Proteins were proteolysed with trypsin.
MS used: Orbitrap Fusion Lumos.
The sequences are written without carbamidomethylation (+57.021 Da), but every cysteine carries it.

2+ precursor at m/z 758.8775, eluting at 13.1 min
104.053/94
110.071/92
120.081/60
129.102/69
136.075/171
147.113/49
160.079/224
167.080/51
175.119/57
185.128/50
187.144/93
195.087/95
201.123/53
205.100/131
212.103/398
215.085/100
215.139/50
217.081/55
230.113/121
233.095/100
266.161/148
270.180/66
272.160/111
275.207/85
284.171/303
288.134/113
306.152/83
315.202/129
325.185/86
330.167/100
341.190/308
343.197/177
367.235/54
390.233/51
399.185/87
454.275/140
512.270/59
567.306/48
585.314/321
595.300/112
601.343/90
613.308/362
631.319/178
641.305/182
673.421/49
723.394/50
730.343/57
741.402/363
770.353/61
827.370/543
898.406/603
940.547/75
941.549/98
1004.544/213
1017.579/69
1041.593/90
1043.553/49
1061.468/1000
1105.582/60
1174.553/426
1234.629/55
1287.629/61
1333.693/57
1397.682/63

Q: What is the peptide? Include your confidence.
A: ASALLYAGESMFTR
Match confidence: near certain
Next best: none

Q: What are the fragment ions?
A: 1061.47 -> y9, 898.41 -> y8, 827.37 -> y7, 1174.55 -> y10, 212.10 -> b3-H2O, 641.31 -> y5, 343.20 -> b4, 136.08 -> Y immonium, 315.20 -> a4, 230.11 -> b3, 272.16 -> int. SAL, 104.05 -> M immonium, 325.19 -> b4-H2O, 770.35 -> y6, 1287.63 -> y11, 120.08 -> F immonium, 175.12 -> y1, 217.08 -> int. ES, 185.13 -> int. AL

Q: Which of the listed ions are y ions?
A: y1, y5, y6, y7, y8, y9, y10 and y11.

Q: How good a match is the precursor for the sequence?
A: Using the theoretical m/z of 758.8769, one obtains an error of +0.8 ppm.

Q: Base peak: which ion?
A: m/z 1061.468: y9, the last 9 residues (YAGESMFTR), charge 1+.

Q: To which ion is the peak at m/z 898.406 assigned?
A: It is y8 at m/z 898.406: the last 8 residues (AGESMFTR), charge 1+.